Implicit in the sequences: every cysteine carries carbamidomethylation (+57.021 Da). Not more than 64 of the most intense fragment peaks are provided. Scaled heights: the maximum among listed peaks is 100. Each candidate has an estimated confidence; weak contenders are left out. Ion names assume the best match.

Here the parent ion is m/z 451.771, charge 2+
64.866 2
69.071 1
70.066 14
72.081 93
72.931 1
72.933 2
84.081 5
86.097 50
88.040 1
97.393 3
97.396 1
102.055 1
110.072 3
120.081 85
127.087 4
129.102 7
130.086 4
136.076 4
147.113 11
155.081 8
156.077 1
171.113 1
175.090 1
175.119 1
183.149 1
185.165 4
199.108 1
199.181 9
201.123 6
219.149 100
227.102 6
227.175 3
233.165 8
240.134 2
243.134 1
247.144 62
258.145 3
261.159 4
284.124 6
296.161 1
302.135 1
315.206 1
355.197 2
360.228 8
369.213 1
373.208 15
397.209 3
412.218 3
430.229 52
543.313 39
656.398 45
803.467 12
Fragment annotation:
147.11: y1+
373.21: y3+
430.23: y4+
543.31: y5+
656.40: y6+
803.47: y7+
247.14: b2+
360.23: b3+
129.10: y1-H2O+
130.09: y1-NH3+
258.15: y2-H2O+
355.20: y3-H2O+
412.22: y4-H2O+
219.15: a2+
127.09: internal GP-CO
155.08: internal GP
171.11: internal IG
199.11: internal PE-CO
199.18: internal II-CO
227.10: internal PE
227.18: internal II
233.17: internal FI-CO
261.16: internal FI
284.12: internal GPE
397.21: internal IGPE
70.07: immonium P
72.08: immonium V
84.08: immonium K-NH3
86.10: immonium L/I
102.06: immonium E
120.08: immonium F
Sequence: VFIIGPEK
Confidence in the match: very high, 99%
Calculated mass: 901.5273 Da | Explained intensity: 94% | Protein match: Thioredoxin domain-containing protein (PLOB_00000674, A0ABN8N4E5) | Position in protein: 132-139 | Organism: Porites lobata | Measured neutral mass: 901.527 Da | Specificity: one end was not made by the enzyme | Residues the ladder does not order: P6-E7

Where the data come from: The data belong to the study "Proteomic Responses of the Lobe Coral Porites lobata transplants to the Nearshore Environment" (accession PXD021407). Taxon: Porites lobata. The sample: material: coral fragment; extract: host S9 post-mitochondrial protein fraction, tryptic digest. The sample was digested using trypsin. Fragmentation: HCD; instrument: Q Exactive.